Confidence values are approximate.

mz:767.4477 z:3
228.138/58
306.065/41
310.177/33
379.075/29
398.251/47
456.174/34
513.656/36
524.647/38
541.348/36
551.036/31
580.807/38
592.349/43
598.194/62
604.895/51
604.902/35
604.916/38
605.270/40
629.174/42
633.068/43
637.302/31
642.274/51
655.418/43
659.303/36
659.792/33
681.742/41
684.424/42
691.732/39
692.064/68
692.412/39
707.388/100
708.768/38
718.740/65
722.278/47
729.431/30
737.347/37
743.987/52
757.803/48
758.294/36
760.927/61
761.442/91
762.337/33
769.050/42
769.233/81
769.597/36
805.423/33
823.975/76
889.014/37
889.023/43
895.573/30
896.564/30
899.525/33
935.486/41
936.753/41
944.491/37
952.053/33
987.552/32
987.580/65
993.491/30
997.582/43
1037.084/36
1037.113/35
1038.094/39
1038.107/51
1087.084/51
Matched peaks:
* 228.138 = b2
* 310.177 = y2
* 604.895 = b11 2+
* 655.418 = b12 2+
* 691.732 = y18 3+
* 692.064 = y18 3+ isotope
* 729.431 = y19 3+
* 761.442 = prec-H2O 3+
* 805.423 = y6
* 823.975 = y14 2+
* 895.573 = b8
* 952.053 = y16 2+
* 987.552 = y17 2+
* 1037.084 = y18 2+
Call: NLVAQKKLGKKTGEGFYKYK
Probability correct: 90%
Also possible: none in contention
Molecular formula: C107H174N28O28
Precursor error: +7.0 ppm
Taxon: Mus musculus
Neutral mass: 2299.321 Da

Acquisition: The sample analysed here came from Mus musculus. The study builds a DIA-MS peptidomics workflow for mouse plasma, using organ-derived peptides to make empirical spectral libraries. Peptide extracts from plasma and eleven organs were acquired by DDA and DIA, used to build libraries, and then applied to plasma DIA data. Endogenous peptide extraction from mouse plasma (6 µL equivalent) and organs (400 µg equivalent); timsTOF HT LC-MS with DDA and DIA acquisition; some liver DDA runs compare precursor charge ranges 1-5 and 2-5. The sample: material: liver; extract: endogenous peptide extract. No enzymatic digestion preceded the measurement of these peptides. Instrument for these spectra: timsTOF HT.